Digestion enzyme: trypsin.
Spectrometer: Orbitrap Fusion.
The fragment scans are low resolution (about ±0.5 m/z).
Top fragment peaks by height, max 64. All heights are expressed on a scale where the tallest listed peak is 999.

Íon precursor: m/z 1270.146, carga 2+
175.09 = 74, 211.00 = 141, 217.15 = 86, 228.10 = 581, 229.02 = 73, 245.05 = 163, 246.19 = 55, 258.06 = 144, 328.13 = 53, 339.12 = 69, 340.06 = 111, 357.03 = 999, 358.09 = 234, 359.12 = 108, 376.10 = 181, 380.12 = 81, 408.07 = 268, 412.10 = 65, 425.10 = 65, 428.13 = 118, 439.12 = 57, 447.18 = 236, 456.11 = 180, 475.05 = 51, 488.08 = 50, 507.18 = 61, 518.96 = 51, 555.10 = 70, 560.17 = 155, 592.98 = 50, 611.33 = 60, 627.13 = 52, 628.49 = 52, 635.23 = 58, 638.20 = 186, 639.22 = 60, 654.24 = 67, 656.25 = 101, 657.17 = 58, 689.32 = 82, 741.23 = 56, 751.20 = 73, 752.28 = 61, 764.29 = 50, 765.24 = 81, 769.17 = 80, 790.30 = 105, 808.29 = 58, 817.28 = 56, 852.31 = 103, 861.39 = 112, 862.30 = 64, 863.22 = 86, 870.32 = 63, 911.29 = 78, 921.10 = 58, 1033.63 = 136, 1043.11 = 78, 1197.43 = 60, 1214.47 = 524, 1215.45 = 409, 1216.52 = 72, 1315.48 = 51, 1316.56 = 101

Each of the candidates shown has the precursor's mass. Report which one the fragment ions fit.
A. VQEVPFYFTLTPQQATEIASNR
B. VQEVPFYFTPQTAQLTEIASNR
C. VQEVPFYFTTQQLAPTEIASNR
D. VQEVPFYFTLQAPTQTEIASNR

Pick A, VQEVPFYFTLTPQQATEIASNR. Matched b and y ions per candidate: 14 for A, 11 for B, 11 for C and 12 for D.

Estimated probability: 99%
Interpreted peaks: y1 175.09, b2-NH3 211.00, b2 228.10, b3-H2O 339.12, b3-NH3 340.06, b3 357.03, y3 376.10, a4 428.13, b4-NH3 439.12, y4 447.18, b4 456.11, y5 560.17, y6 689.32, y14^2+ 765.24, y7 790.30, y8 861.39, y8 isotope 862.30, b7 863.22, y18-H2O^2+ 1033.63, y11-NH3 1197.43, y11 1214.47, y11 isotope 1215.45, y12 1315.48